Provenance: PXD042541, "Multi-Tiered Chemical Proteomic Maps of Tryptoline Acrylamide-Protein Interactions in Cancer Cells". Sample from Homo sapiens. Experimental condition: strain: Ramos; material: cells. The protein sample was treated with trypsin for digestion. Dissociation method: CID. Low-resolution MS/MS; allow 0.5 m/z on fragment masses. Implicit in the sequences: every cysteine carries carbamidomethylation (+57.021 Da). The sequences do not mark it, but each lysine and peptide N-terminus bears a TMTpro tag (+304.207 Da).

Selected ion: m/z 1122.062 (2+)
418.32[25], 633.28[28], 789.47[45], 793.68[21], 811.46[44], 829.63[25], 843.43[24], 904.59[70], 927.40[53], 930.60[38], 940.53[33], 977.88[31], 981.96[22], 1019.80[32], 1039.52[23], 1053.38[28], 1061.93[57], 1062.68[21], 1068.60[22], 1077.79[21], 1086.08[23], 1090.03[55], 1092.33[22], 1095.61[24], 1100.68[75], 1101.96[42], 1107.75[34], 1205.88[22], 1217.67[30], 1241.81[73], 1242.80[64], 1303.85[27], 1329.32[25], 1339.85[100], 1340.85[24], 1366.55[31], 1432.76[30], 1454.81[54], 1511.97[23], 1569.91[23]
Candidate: LQQDDNWVESYLSWR, probability 0.99
Modified residues: only the fixed ones
Backbone bonds with an ion: 7 of 14
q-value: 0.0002
From protein: Motile sperm domain-containing protein 2 (MOSPD2, Q8NHP6)
Residues the ladder does not order: N6-W7, S10-R15
What each peak is: 811.46 [y6], 940.53 [y7], 1039.52 [y8], 1339.85 [y10], 1454.81 [y11], 1569.91 [y12], 418.32 [b1], 789.47 [b4], 904.59 [b5], 1303.85 [b8], 1432.76 [b9], 1340.85 [y10 13C]